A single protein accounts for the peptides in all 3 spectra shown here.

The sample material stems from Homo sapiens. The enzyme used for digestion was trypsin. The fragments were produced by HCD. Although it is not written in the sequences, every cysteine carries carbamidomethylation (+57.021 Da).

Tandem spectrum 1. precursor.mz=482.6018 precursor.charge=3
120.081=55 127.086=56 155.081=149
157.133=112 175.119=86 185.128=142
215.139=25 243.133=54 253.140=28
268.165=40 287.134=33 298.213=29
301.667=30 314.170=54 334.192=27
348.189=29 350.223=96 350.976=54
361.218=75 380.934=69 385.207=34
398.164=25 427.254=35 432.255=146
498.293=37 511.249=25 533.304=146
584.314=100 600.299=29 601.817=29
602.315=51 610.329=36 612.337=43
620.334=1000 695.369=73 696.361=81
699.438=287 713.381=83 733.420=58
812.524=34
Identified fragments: 175.12 -> y1 +R | 361.22 -> y3 +SV | 432.26 -> y4 +A | 533.30 -> y5 +T | 620.33 -> y6 +S | 733.42 -> y7 +I | 185.13 -> b2 +LA | 298.21 -> b3 +L | 427.25 -> b4 +E | 498.29 -> b5 +A | 612.34 -> b6 +N | 713.38 -> b7 +T | 301.67 -> y6-H2O^2 | 695.37 -> b7-H2O | 696.36 -> b7-NH3 | 157.13 -> a2 | 215.14 -> int. TI | 243.13 -> int. LE | 287.13 -> int. ANT | 314.17 -> int. ALE | 385.21 -> int. ALEA
Rank 1: LALEANTISTASVR [firm, 99%]

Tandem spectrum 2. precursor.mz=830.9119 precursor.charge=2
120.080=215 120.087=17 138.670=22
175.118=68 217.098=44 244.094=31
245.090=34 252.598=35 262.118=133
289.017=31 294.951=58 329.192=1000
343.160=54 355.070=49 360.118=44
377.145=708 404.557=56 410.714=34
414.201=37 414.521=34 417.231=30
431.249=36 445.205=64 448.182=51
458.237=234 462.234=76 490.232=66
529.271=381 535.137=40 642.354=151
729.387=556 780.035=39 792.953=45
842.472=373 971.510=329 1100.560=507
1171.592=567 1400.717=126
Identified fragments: 175.12 -> y1 +R | 329.19 -> y3 +PG | 458.24 -> y4 +E | 529.27 -> y5 +A | 642.35 -> y6 +I | 729.39 -> y7 +S | 842.47 -> y8 +L | 971.51 -> y9 +E | 1100.56 -> y10 +Q[Deamidated] | 1171.59 -> y11 +A | 262.12 -> b2 +FN | 377.15 -> b3 +D | 490.23 -> b4 +L | 245.09 -> b2-NH3 | 360.12 -> b3-NH3 | 462.23 -> a4 | 343.16 -> int. NDL | 120.08 -> F immonium
Rank 1: FNDLAQ[Deamidated]ELSIAEPGR [firm, 99%]

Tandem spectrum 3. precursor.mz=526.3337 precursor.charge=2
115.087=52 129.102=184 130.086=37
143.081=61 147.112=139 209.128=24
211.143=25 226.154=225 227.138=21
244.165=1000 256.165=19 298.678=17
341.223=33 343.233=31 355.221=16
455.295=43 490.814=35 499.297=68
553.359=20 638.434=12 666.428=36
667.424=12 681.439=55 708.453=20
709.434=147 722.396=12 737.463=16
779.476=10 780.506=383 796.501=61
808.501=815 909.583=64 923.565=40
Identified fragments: 147.11 -> y1 +K | 244.17 -> y2 +P | 343.23 -> y3 +V | 796.50 -> y7 | 909.58 -> y8 +L | 455.30 -> y8^2 | 490.81 -> y9^2 +A | 143.08 -> b2 +AA | 256.17 -> b3 +L | 499.30 -> b5 +SR | 298.68 -> b6^2 +P | 709.43 -> b7 +I | 355.22 -> b7^2 | 808.50 -> b8 +V | 129.10 -> y1-H2O | 130.09 -> y1-NH3 | 226.15 -> y2-H2O | 227.14 -> y2-NH3 | 779.48 -> y7-NH3 | 115.09 -> a2 | 681.44 -> a7 | 780.51 -> a8 | 211.14 -> int. PI
Rank 1: AALSRPIVPK [firm, 99%]

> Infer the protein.
Protein cramped-like (CRAMP1, Q96RY5).

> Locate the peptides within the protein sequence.
LALEANTISTASVR (745-758), AALSRPIVPK (932-941), FNDLAQELSIAEPGR (1236-1250).

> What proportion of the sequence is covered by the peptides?
Coverage = 39/1269 residues = 3%.